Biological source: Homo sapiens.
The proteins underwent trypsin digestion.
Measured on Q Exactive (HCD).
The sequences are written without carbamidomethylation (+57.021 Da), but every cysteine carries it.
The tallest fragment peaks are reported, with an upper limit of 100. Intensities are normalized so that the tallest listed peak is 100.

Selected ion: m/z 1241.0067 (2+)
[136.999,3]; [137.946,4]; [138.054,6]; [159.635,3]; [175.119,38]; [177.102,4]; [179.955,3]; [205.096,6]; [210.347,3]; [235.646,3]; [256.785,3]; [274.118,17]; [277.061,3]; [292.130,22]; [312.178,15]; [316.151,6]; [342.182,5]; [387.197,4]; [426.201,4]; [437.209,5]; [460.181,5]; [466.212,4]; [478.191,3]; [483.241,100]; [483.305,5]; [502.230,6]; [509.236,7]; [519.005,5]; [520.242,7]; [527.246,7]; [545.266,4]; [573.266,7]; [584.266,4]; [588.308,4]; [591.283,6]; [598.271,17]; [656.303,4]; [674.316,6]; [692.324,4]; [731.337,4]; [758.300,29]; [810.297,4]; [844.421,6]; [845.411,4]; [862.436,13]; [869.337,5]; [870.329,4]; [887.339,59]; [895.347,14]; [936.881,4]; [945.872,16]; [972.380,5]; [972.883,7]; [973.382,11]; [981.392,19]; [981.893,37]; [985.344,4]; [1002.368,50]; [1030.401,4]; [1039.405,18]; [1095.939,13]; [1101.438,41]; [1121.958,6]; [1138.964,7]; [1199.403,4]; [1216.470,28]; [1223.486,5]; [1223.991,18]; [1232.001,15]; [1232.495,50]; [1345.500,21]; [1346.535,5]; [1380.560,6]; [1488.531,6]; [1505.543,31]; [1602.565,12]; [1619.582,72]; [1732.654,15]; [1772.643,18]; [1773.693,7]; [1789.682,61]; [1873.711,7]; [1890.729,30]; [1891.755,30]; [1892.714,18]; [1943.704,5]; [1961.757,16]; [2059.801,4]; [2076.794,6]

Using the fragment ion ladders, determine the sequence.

Precursor m/z = 1241.0067, charge = 2+, neutral mass = 2479.999 Da.

y ions, from the C-terminus, starting at water plus a proton (19.018):
y1 175.119: +156.101 = R
y2 312.178: +137.059 = H
y4 483.241: +171.063 = a mass that would fit G + N
y5 598.271: +115.030 = D
y6 758.300: +160.029 = C(+57.02)
y7 887.339: +129.039 = E
y8 1002.368: +115.029 = D
y9 1101.438: +99.070 = V
y10 1216.470: +115.032 = D
y11 1345.500: +129.030 = E
y12 1505.543: +160.043 = C(+57.02)
y13 1619.582: +114.039 = N
y14 1732.654: +113.072 = L/I
y15 1789.682: +57.028 = G
y16 1890.729: +101.047 = T
y17 1961.757: +71.028 = A
y18 2076.794: +115.037 = D
From the last y ion up to MH+: 404.21 = a gap (residues unknown)

b series from the N-terminal end, starting value H+ (1.007):
b2 205.096: +204.089 = a mass that would fit F + G
b3 292.130: +87.034 = S
b5 520.242: +228.112 = a mass that would fit D + L/I, or E + V, or M + P
b6 591.283: +71.041 = A
b7 692.324: +101.041 = T
b9 862.436: +170.112 = a mass that would fit A + V, or G + L/I
b? 1380.560: +518.124 = a gap (residues unknown)

Joining the ladders at b 292.130 and y 2076.794: 113.09 = L/I

The steps fix <204.089>SLDATGLNCEDVDECD<171.063>HR, where a mass stands for residues that they leave open. L = Leu or Ile.

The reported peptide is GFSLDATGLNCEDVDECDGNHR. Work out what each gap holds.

GF weighs 204.090, for the gap of 204.089.
GN weighs 171.064, for the gap of 171.063.
Whole peptide: calculated 2479.997 Da, measured 2479.999.

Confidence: high
Fragment ions:
y1 175.119
a2 177.102
b2 205.096
b3-H2O 274.118
b3 292.130
y2 312.178
SLD internal 316.151
b4-H2O 387.197
y4-NH3 466.212
y4 483.241
b5-H2O 502.230
b5 520.242
b6-H2O 573.266
b6 591.283
y5 598.271
b7-H2O 674.316
b7 692.324
b8-H2O 731.337
y6 758.300
y13 2+ 810.297
b9-H2O 844.421
b9 862.436
y7-H2O 869.337
y7-NH3 870.329
y7 887.339
y15 2+ 895.347
y16-H2O 2+ 936.881
y16 2+ 945.872
y17-H2O 2+ 972.380
y17-NH3 2+ 972.883
y17-NH3 2+ isotope 973.382
y17 2+ 981.392
y17 2+ isotope 981.893
y8-NH3 985.344
y8 1002.368
y18-NH3 2+ 1030.401
y9 1101.438
y20 2+ 1138.964
y10 1216.470
precursor-H2O 2+ 1232.001
precursor-NH3 2+ 1232.495
y11 1345.500
b13 1380.560
y12-NH3 1488.531
y12 1505.543
y13-NH3 1602.565
y13 1619.582
y14 1732.654
y15-NH3 1772.643
y15 1789.682
y16-NH3 1873.711
y16 1890.729
y17 1961.757
y18-NH3 2059.801
y18 2076.794